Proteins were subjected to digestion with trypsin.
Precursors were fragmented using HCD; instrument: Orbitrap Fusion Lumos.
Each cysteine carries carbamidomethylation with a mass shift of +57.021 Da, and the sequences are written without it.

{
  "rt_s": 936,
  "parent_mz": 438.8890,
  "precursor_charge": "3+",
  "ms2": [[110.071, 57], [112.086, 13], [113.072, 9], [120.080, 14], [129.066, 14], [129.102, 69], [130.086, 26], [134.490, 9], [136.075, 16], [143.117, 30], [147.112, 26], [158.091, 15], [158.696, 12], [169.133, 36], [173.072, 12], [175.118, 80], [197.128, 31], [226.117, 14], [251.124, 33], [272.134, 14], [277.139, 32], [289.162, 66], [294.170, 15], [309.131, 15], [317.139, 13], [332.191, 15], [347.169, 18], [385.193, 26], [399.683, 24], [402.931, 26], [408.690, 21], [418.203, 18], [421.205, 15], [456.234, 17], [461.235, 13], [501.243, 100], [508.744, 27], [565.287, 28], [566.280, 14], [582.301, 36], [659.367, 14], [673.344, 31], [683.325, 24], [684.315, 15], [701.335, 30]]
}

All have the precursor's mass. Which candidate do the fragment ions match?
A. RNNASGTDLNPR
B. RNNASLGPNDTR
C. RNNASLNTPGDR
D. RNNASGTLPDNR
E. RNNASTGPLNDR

D
Matched ions (b and y): 6 for A, 4 for B, 5 for C, 8 for D and 5 for E.

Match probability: 0.99
What each peak is: 175.118 -> y(1) +R | 289.162 -> y(2) +N | 501.243 -> y(4) +PD | 251.124 -> y(4)++ | 385.193 -> b(3) +RNN | 456.234 -> b(4) +A | 272.134 -> b(5)++ +S | 701.335 -> b(7) +GT | 158.091 -> y(1)-NH3 | 421.205 -> y(8)-H2O++ | 683.325 -> b(7)-H2O | 684.315 -> b(7)-NH3 | 112.086 -> immonium R-NH3